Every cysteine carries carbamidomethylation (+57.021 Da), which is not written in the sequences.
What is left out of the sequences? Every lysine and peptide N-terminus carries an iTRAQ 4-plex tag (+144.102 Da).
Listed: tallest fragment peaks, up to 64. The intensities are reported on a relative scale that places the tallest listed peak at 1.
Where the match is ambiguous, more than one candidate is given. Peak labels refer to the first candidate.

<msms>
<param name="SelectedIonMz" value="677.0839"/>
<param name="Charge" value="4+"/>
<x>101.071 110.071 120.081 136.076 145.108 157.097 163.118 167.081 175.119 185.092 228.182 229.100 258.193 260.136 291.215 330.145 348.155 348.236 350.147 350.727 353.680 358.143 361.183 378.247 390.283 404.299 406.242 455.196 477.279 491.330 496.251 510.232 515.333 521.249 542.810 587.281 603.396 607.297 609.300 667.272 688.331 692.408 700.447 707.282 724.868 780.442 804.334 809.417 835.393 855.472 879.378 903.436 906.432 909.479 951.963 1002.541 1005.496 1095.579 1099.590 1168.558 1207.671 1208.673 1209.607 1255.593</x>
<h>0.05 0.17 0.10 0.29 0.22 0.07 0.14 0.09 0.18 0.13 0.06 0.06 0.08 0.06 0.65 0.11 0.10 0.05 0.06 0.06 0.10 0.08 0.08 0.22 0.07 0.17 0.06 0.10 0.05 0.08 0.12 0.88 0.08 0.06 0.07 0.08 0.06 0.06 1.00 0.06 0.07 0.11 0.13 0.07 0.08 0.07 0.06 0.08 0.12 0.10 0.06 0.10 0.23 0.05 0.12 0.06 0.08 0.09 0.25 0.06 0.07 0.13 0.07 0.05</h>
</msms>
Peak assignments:
110.071 imm. H
120.081 imm. F
136.076 imm. Y
145.108 cleaved tag
229.100 int(PM)
291.215 y(1)
350.147 int(PDH)
358.143 int(PME)
378.247 y(2)
455.196 int(PPME)
491.330 y(3)
510.232 b(3)
609.300 b(4)
667.272 int(PPMEPD)
692.408 y(5)
707.282 int(PMEPDH)
724.868 y(11)^2+
855.472 y(6)
903.436 y(14)^2+
951.963 y(15)^2+
1002.541 y(7)
1099.590 y(8)
Possible sequences:
- SYDVPPPPMEPDHPFYSNISK, confident
Mods: only the fixed ones
Molecular formula: C119[13C]6H181N27[15N]2O36S
Precursor error: -0.8 ppm
Share of listed intensity explained: 57%
Bond coverage: 12 of 20
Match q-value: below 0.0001
Neutral mass: 2704.306 Da
Stretches of unproven order: S1-D3, P8-E10, P11-H13, S17-N18

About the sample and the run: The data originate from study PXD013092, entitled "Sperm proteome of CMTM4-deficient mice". Taxon: Mus musculus. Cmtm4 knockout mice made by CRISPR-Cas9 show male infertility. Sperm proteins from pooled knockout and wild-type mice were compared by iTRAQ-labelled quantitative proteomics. Sample details: material: sperm; itraq mix: Cmtm4 knockout and wild type. Protein cleavage by trypsin. Acquisition was done on Q Exactive.